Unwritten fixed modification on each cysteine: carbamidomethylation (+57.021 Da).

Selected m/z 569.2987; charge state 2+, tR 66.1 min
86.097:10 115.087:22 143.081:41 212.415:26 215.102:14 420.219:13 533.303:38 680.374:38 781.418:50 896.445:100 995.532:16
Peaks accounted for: 86.10 imm. L/I, 115.09 a2, 143.08 b2, 215.10 internal-VD, 420.22 y4, 533.30 y5, 680.37 y6, 781.42 y7, 896.45 y8
Top hit: AAVDTFLSSAR [99%]
PTMs: none; Molecular formula: C49H80N14O17; Calculated mass: 1136.5826 Da; Precursor mass error: +0.2 ppm; Cleavages seen: 6 of 10; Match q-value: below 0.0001; Observed mass: 1136.583 Da; Order not shown by the fragments: S8-R11

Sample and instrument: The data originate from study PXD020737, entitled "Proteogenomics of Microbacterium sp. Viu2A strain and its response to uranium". Sample species: Microbacterium sp. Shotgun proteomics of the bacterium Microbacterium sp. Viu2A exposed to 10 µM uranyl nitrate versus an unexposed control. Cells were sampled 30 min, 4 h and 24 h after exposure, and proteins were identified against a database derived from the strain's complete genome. Recorded for this sample: strain: Viu2A. Peptides were generated by digestion with trypsin. Analysis was carried out on Q Exactive HF.